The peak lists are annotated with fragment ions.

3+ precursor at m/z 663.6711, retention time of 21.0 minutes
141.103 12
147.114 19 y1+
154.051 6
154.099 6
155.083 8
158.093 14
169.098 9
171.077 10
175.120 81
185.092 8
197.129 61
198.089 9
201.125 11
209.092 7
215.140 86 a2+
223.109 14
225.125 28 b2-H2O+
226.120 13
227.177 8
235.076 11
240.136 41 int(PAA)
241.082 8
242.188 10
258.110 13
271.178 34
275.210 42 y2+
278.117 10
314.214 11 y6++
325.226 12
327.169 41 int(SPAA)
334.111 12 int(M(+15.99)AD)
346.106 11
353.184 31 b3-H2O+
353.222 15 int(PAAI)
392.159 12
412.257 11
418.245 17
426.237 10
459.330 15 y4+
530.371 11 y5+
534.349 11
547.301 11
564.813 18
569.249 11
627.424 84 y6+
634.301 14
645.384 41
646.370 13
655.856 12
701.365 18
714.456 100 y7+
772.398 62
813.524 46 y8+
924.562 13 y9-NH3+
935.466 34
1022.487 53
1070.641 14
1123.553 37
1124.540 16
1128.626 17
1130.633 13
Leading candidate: ELQSM(+15.99)ADQEQVSPAAIKK
Match confidence: fairly high
Mass error: +1.5 ppm
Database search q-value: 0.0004
Species: Homo sapiens
Residues the ladder does not order: E1-Q10, A15-I16

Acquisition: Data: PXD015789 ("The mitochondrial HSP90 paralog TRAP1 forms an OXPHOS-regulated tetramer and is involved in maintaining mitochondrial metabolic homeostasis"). The sample was sourced from Homo sapiens. Experimental condition: strain: HEK293T; material: mitochondrial lysate pull-down; treatment: bait: TRAP1 E115A/R402A (low ATPase). Proteins were subjected to digestion with trypsin. The instrument in this experiment was Q Exactive; ions were fragmented by HCD.